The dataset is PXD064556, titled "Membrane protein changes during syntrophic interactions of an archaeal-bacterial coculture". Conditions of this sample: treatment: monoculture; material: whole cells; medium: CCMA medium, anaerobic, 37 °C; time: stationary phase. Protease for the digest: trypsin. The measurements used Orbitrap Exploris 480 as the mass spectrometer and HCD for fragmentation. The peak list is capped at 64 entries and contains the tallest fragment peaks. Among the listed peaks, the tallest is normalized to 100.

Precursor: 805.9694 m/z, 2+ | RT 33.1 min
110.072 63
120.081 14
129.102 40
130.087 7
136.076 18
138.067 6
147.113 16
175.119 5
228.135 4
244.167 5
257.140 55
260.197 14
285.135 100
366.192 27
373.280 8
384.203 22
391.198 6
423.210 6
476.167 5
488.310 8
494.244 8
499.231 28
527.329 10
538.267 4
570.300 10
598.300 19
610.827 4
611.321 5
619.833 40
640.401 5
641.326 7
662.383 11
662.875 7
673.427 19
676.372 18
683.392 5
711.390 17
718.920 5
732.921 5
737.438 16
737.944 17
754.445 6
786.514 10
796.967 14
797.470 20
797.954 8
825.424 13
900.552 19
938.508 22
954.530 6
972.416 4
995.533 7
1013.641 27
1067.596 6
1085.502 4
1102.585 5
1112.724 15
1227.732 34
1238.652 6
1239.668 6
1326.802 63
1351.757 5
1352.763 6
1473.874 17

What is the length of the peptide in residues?
14 residues.

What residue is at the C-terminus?
Lysine, written K.

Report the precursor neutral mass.
Subtract 1.00728 from the m/z and multiply the result by 2: 1609.924 Da.

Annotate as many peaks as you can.
147.11 y1
260.20 y2
373.28 y3
488.31 y4
673.43 y6
786.51 y7
900.55 y8
1013.64 y9
1227.73 y11
1326.80 y12
1473.87 y13
737.44 y13++
285.14 b2
384.20 b3
499.23 b4
598.30 b5
711.39 b6
825.42 b7
938.51 b8
995.53 b9
1238.65 b11
619.83 b11++
1351.76 b12
676.37 b12++
732.92 b13++
129.10 y1-H2O
130.09 y1-NH3
366.19 b3-H2O
610.83 b11-H2O++
611.32 b11-NH3++
257.14 a2
683.39 a6
796.97 p-H2O++
228.14 int(LN)
110.07 H immonium
120.08 F immonium
737.94 y13++ isotope
797.47 p-H2O++ isotope
1352.76 b12 isotope

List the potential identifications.
HFVDVLNIGKDIIK
Match confidence: 0.99
Other possibilities: n/a

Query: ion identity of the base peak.
That's b2 at m/z 285.135, in other words the first 2 residues (HF), charge 1+.

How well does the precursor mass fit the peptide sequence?
Theoretical m/z 805.9669; mass error +3.1 ppm.

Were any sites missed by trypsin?
Uncut after K10; total 1.

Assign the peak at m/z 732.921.
Peak at m/z 732.921, assigned b13++: the first 13 residues (HFVDVLNIGKDII), charge 2+.